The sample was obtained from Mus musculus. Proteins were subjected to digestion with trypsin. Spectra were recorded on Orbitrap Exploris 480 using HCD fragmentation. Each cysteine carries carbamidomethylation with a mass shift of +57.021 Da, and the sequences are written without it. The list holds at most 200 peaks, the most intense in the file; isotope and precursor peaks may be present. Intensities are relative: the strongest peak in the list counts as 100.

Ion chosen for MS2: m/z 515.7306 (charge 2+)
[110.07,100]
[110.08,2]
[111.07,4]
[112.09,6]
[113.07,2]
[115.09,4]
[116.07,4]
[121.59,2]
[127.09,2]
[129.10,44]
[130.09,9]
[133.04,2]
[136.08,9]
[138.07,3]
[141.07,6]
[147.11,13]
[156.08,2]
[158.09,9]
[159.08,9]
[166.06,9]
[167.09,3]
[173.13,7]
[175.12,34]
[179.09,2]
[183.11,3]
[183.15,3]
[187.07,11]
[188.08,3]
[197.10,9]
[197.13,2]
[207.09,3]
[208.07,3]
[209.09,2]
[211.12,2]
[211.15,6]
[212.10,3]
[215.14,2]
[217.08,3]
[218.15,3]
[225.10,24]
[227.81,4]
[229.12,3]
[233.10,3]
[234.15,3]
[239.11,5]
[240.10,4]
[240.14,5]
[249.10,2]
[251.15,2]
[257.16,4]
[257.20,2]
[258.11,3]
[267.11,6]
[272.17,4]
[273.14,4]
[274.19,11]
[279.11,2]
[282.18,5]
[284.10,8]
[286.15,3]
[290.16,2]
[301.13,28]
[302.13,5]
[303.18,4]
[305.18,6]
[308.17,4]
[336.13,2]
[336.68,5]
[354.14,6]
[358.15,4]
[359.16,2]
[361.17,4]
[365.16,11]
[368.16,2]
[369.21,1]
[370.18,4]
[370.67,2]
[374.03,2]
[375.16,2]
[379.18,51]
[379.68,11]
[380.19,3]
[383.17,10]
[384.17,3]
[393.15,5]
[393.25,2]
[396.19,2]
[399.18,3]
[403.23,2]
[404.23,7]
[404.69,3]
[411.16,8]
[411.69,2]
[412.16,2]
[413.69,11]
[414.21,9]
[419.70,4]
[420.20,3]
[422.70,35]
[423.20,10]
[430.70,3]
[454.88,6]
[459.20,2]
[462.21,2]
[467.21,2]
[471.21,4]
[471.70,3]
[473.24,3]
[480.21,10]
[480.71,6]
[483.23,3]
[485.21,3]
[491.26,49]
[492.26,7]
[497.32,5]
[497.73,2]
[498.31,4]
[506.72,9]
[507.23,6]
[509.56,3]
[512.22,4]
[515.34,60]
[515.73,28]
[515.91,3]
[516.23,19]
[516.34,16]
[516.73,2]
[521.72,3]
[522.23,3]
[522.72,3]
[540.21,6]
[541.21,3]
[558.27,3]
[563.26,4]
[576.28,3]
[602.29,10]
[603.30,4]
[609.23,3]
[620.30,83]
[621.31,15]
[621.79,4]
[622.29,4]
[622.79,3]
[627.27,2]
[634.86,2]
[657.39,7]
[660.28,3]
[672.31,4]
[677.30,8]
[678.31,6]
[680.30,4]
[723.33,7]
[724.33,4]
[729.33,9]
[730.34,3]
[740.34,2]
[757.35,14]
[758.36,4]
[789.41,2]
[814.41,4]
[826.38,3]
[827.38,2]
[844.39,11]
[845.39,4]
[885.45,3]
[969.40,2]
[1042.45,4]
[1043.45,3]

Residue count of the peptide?
The peptide has 9 residues.

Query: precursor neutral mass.
1029.447 Da [(m/z − 1.00728) × 2].

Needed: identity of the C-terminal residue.
Residue: arginine (R).

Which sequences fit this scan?
* ADSHESTQR - 0.99

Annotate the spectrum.
175.12 -> y1, 303.18 -> y2, 404.23 -> y3, 491.26 -> y4, 620.30 -> y5, 757.35 -> y6, 379.18 -> y6^2+, 844.39 -> y7, 422.70 -> y7^2+, 480.21 -> y8^2+, 187.07 -> b2, 411.16 -> b4, 540.21 -> b5, 158.09 -> y1-17, 286.15 -> y2-17, 473.24 -> y4-18, 602.29 -> y5-18, 740.34 -> y6-17, 370.18 -> y6-18^2+, 370.67 -> y6-17^2+, 826.38 -> y7-18, 413.69 -> y7-18^2+, 471.21 -> y8-18^2+, 471.70 -> y8-17^2+, 393.15 -> b4-18, 609.23 -> b6-18, 159.08 -> a2, 383.17 -> a4, 506.72 -> prec-18^2+, 515.73 -> prec^2+, 197.10 -> int. SH-28, 207.09 -> int. SH-18, 217.08 -> int. ES, 225.10 -> int. SH, 239.11 -> int. HE-28, 249.10 -> int. HE-18, 267.11 -> int. HE, 354.14 -> int. SHE, 110.07 -> imm H, 112.09 -> imm R-17, 111.07 -> imm H iso1, 188.08 -> b2 iso1, 379.68 -> y6^2+ iso1, 384.17 -> a4 iso1, 412.16 -> b4 iso1, 423.20 -> y7^2+ iso1, 480.71 -> y8^2+ iso1, 492.26 -> y4 iso1, 507.23 -> prec-18^2+ iso1, 516.23 -> prec^2+ iso1, 516.73 -> prec^2+ iso2, 541.21 -> b5 iso1, 603.30 -> y5-18 iso1, 621.31 -> y5 iso1, 758.36 -> y6 iso1, 827.38 -> y7-18 iso1